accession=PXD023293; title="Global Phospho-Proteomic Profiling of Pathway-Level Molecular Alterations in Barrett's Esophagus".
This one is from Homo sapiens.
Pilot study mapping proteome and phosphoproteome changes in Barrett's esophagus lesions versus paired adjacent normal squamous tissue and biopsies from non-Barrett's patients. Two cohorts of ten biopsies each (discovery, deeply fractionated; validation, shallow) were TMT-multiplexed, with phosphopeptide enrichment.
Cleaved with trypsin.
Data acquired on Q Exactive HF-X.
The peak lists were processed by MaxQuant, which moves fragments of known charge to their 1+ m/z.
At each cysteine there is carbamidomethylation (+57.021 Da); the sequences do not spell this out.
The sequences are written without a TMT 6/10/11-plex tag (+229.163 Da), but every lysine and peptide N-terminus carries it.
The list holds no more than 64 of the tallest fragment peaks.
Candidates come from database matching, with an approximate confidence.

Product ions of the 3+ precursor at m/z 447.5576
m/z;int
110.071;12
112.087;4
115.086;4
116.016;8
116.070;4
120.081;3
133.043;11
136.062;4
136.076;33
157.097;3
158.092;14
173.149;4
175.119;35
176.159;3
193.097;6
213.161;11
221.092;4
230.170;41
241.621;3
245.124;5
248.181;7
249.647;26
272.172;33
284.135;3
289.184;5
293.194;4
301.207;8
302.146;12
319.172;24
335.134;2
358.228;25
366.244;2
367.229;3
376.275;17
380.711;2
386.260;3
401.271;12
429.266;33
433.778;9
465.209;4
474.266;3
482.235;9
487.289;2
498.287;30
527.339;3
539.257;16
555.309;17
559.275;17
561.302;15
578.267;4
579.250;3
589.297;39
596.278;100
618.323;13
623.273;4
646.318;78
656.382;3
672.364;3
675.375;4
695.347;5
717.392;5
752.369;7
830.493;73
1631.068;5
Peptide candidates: {"AGACGVGGYGSR": "99%"}
Modifications: only the fixed ones
Formula: C52[13C]4H90N17[15N]O18S
Mass error: +0.3 ppm
Matched intensity: 63%
Backbone bonds with an ion: 10 of 11
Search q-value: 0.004
Protein match: Keratin, type II cytoskeletal 5 (KRT5, P13647)
Position in protein: 52-63
Protein's organism: Homo sapiens
Neutral mass: 1339.651 Da
Peptide ends: one end was not made by the enzyme
Annotation:
- 112.087: imm(R-NH3)
- 133.043: imm(C(cam))
- 136.076: imm(Y)
- 157.097: internal-GV
- 158.092: y1-NH3
- 175.119: y1
- 193.097: internal-GY-CO
- 221.092: internal-GY
- 230.170: tag ion
- 241.621: y4^2
- 245.124: y2-NH3
- 301.207: b1
- 302.146: y3-NH3
- 319.172: y3
- 335.134: internal-GGYG
- 358.228: b2
- 401.271: a3
- 429.266: b3
- 465.209: y4-NH3
- 482.235: y4
- 539.257: y5
- 561.302: a4
- 578.267: y6-H2O
- 579.250: y6-NH3
- 589.297: b4
- 596.278: y6
- 618.323: a5
- 646.318: b5
- 695.347: y7
- 752.369: y8